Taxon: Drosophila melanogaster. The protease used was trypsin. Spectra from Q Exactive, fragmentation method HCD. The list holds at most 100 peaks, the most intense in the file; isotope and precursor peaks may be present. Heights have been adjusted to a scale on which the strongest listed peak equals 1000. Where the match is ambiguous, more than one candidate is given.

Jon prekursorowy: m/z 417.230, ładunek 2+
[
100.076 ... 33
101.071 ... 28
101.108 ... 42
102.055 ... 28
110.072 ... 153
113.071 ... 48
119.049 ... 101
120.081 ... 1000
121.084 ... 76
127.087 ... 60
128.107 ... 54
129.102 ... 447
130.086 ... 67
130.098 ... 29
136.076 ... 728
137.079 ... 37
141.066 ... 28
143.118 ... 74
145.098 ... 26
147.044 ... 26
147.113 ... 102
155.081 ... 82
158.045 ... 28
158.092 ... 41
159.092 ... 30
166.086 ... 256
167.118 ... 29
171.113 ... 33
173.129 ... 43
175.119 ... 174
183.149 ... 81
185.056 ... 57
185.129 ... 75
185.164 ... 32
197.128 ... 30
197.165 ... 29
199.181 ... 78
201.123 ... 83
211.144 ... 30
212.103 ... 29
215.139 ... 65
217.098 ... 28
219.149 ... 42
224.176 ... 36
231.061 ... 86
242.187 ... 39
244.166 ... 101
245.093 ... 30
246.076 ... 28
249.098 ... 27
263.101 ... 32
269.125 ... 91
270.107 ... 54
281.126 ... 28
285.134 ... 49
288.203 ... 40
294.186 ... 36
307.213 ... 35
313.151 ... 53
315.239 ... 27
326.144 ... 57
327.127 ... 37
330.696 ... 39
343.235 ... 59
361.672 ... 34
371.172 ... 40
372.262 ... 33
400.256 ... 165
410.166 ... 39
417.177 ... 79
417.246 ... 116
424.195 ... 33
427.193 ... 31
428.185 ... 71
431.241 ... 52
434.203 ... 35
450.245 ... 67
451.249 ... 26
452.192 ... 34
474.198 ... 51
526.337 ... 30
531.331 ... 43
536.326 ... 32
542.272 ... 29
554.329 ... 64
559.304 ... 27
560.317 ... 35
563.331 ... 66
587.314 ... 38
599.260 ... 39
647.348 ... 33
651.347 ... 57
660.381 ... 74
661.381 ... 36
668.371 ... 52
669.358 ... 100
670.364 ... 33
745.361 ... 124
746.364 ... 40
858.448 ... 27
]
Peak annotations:
| m/z | ion |
|---|---|
| 166.086 | y1 +F |
| 434.203 | y4 +PGN |
| 242.187 | b2 +KI |
| 343.235 | b3 +T |
| 400.256 | b4 +G |
| 554.329 | b6 +PG |
| 668.371 | b7 +N |
| 263.101 | y2-17 |
| 474.198 | y5-17 |
| 224.176 | b2-18 |
| 651.347 | b7-17 |
| 101.108 | a1 |
| 315.239 | a3 |
| 372.262 | a4 |
| 526.337 | a6 |
| 212.103 | GPG internal |
| 269.125 | PGN internal |
| 313.151 | TGPG internal |
| 326.144 | GPGN internal |
| 120.081 | Imm-F |
| 121.084 | Imm-F 13C |
Assignment: KITGPGNF (prob. 50%)